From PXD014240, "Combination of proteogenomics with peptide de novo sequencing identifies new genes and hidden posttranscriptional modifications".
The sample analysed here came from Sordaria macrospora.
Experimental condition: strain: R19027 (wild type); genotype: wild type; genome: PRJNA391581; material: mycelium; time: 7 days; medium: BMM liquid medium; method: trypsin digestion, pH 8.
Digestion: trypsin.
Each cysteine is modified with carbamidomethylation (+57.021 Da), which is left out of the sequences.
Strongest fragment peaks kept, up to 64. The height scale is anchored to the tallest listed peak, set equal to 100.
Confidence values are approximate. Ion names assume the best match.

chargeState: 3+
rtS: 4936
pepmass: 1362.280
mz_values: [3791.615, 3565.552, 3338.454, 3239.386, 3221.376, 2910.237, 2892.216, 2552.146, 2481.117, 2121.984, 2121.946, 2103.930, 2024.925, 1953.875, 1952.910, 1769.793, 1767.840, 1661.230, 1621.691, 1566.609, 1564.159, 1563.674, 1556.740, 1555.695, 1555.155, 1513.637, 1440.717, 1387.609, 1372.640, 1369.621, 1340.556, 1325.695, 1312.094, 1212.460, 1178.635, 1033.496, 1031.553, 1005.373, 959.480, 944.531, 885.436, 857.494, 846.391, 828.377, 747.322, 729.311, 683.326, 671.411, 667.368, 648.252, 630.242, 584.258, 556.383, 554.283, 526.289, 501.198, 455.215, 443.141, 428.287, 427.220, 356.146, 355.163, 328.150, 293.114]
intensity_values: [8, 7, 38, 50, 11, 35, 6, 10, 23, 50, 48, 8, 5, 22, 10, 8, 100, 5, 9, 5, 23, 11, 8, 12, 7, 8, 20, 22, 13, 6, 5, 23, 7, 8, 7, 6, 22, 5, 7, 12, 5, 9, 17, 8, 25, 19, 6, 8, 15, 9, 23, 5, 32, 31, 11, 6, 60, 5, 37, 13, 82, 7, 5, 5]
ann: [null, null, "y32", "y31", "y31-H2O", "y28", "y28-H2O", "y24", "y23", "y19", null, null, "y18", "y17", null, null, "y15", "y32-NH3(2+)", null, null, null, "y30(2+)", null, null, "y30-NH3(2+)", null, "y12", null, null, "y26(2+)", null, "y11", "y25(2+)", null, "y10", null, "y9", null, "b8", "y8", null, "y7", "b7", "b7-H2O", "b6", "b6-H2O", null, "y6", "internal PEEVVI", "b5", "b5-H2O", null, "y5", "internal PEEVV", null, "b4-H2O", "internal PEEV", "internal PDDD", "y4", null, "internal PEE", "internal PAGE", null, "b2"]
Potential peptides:
1) EYPEEVVITDGDDAAGSNTPAGEPDDDFFSSWDKPAIK | secure
Modifications: none; Chemical formula: C179H258N42O68; Theoretical neutral mass: 4083.8022 Da; Intensity explained: 77%; Cleavages seen: 23 of 37; Species: Sordaria macrospora; Measured neutral mass: 4083.818 Da